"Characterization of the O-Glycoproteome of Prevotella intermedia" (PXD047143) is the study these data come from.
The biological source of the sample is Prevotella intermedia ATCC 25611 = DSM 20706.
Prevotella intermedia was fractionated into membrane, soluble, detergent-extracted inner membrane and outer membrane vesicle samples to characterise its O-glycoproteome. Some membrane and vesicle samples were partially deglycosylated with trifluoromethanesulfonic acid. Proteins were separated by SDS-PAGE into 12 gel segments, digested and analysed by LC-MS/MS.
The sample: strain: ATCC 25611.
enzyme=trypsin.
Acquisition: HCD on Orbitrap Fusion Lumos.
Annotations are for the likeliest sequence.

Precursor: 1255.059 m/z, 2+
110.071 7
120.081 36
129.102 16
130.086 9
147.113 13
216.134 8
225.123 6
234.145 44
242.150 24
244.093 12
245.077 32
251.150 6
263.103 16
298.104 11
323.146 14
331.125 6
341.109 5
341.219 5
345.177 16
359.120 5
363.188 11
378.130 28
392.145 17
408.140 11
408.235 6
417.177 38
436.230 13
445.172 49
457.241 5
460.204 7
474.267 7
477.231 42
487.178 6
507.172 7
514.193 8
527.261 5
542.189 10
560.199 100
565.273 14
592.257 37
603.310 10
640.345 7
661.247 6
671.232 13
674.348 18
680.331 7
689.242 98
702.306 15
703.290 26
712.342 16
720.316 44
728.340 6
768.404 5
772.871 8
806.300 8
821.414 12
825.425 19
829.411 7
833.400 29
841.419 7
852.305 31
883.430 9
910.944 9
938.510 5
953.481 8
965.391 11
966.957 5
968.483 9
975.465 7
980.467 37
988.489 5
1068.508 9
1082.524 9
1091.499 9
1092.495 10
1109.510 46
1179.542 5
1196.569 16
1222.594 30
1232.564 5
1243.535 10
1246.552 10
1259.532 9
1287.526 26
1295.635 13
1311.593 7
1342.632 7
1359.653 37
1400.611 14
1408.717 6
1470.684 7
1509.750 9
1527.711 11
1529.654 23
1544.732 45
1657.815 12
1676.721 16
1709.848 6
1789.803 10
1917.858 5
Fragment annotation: 110.071: H immonium, 120.081: F immonium, 129.102: y1-H2O, 130.086: y1-NH3, 147.113: y1, 216.134: y2-H2O, 234.145: y2, 242.150: internal-IQ, 244.093: internal-QD, 245.077: internal-DE, 251.150: internal-HI, 263.103: internal-DF, 298.104: b3, 323.146: internal-GQH, 331.125: internal-NES, 341.109: internal-DNE-H2O, 345.177: y3-H2O, 359.120: internal-DNE, 363.188: y3, 378.130: internal-DFD, 392.145: internal-FDE, 408.140: internal-DEY, 417.177: a4, 436.230: internal-IGQH, 445.172: b4, 460.204: y4-NH3, 477.231: y4, 487.178: internal-QDNE, 507.172: internal-DFDE, 527.261: internal-HIEF, 542.189: b5-H2O, 560.199: b5, 592.257: y5, 661.247: a6, 671.232: b6-H2O, 680.331: y11++, 689.242: b6, 702.306: y6-H2O, 703.290: y6-NH3, 720.316: y6, 772.871: y13++, 829.411: y14++, 833.400: y7, 852.305: b7, 910.944: y15++, 965.391: b8, 966.957: y16-NH3++, 975.465: y16++, 980.467: y8, 1091.499: y9-H2O, 1092.495: y9-H2O isotope, 1109.510: y9, 1222.594: y10, 1246.552: prec-NH3++, 1259.532: a11, 1287.526: b11, 1342.632: y11-NH3, 1359.653: y11, 1400.611: b12, 1470.684: y12-NH3, 1527.711: y13-NH3, 1529.654: b13, 1544.732: y13, 1657.815: y14, 1676.721: b14, 1789.803: b15, 1917.858: b16
First choice: (-17.03)-QADFDEYIGQHIEFIQDNESK, 99%
Mods: cyclisation to pyroglutamate on the N-terminus
Elemental formula: C111H157N27O40
Monoisotopic mass: 2508.1081 Da
Intensity explained: 82%
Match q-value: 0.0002
Protein match: dTDP-4-dehydrorhamnose 3,5-epimerase (rfbC, A0AAJ3RSU6)
Location: 32-52
Species: Prevotella intermedia
Neutral mass: 2508.103 Da
Order taken from the database: Q1-D3, G9-Q10